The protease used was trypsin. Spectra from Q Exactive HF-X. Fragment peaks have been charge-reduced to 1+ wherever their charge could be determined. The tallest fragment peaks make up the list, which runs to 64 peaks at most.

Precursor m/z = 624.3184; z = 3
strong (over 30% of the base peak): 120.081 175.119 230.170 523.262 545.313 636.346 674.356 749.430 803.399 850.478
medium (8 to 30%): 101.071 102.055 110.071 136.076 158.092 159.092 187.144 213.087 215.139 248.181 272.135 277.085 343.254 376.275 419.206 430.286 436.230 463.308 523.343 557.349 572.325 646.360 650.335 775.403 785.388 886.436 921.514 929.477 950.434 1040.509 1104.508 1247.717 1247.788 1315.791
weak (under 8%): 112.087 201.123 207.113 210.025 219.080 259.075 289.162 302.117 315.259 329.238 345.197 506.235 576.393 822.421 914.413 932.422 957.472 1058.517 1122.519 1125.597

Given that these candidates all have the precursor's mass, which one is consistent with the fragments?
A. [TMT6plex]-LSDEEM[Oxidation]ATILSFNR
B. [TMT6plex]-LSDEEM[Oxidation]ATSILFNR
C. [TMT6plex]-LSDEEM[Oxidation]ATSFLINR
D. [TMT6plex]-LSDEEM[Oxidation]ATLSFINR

A; [TMT6plex]-LSDEEM[Oxidation]ATILSFNR.

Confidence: very strong
Peaks accounted for: 175.119 = y1, 289.162 = y2, 436.230 = y3, 523.262 = y4, 636.346 = y5, 749.430 = y6, 850.478 = y7, 921.514 = y8, 343.254 = b1, 430.286 = b2, 545.313 = b3, 674.356 = b4, 803.399 = b5, 950.434 = b6, 1122.519 = b8, 158.092 = y1-17, 272.135 = y2-17, 419.206 = y3-17, 506.235 = y4-17, 785.388 = b5-18, 886.436 = b6-64, 932.422 = b6-18, 957.472 = b7-64, 1058.517 = b8-64, 1104.508 = b8-18, 315.259 = a1, 646.360 = a4, 775.403 = a5, 187.144 = TI-28 internal, 201.123 = LS internal, 215.139 = TI internal, 219.080 = M[Oxidation]A internal, 259.075 = EM[Oxidation]-18 internal, 277.085 = EM[Oxidation] internal, 102.055 = immonium E, 112.087 = immonium R-17, 120.081 = immonium F, 230.170 = tag ion